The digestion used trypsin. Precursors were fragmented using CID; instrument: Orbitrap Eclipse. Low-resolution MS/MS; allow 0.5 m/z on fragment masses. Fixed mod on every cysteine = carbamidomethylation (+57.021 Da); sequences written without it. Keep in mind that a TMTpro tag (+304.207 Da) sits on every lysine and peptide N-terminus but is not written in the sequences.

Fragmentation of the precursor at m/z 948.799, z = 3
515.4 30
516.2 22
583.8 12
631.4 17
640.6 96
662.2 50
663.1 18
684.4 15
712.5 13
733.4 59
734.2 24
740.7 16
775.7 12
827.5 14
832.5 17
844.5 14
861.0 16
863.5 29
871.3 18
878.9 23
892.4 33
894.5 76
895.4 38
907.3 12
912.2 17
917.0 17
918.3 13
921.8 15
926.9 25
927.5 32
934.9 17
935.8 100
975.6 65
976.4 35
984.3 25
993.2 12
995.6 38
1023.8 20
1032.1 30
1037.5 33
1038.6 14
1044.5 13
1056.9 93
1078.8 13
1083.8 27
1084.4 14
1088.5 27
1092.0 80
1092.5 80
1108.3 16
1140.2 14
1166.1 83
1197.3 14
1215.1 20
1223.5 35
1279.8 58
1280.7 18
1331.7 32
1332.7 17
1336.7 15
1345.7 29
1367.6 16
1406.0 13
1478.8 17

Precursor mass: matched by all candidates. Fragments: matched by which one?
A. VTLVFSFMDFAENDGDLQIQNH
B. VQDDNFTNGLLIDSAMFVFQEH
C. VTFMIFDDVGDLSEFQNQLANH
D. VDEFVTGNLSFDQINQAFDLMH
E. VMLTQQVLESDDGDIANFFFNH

Answer: D
Matched fragment ions of the b and y series: 0 for A, 4 for B, 0 for C, 12 for D and 2 for E.

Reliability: secure
Peak assignments: y4 at 515.4; y5 at 662.2; y5 iso1 at 663.1; y6 at 733.4; y6 iso1 at 734.2; b13 2+ at 878.9; b5 at 894.5; b5 iso1 at 895.4; b14 2+ at 935.8; y8 at 975.6; y8 iso1 at 976.4; b6 at 995.6; b16 2+ at 1056.9; y9 at 1088.5; b17 2+ at 1092.5; b19 2+ at 1223.5; b9 or b20 2+ at 1279.8; y11 at 1331.7; y11 iso1 at 1332.7; y12 at 1478.8